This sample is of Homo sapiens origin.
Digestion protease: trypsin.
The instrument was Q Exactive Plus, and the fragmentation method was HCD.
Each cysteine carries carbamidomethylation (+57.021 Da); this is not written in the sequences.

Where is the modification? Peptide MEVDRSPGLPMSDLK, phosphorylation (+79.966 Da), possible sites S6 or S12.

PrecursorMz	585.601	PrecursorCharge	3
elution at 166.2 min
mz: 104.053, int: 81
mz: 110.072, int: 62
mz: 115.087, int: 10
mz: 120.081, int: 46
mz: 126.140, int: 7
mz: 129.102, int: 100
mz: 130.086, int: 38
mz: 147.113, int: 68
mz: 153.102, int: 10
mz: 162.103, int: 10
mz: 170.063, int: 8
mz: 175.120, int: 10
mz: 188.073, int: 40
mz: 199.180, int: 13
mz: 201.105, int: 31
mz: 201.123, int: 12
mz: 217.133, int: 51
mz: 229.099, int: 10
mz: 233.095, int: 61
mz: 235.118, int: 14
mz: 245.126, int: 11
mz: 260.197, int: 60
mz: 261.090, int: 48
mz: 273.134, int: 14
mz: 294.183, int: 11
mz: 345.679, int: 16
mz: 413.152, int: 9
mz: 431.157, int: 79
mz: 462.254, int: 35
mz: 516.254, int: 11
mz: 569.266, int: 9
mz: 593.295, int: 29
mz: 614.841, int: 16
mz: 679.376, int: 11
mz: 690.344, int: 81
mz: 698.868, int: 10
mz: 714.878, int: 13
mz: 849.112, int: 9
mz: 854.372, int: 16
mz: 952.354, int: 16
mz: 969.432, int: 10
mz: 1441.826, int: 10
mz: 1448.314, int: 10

Looking at y4 at 462.254, y5 at 593.295 and y6 at 690.344, the match is with S6, not with S12. The modification is on S6: MEVDRS(ph)PGLPMSDLK.

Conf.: 99%
Identified fragments: 104.053 [immonium M] | 129.102 [y1-H2O] | 130.086 [y1-NH3] | 147.113 [y1] | 201.105 [internal PM-CO] | 229.099 [internal PM] | 233.095 [a2] | 260.197 [y2] | 261.090 [b2] | 345.679 [y6²⁺] | 431.157 [internal PMSD] | 462.254 [y4] | 593.295 [y5] | 690.344 [y6] | 698.868 [y13-H3PO4²⁺] | 854.372 [b8-H3PO4] | 952.354 [b8]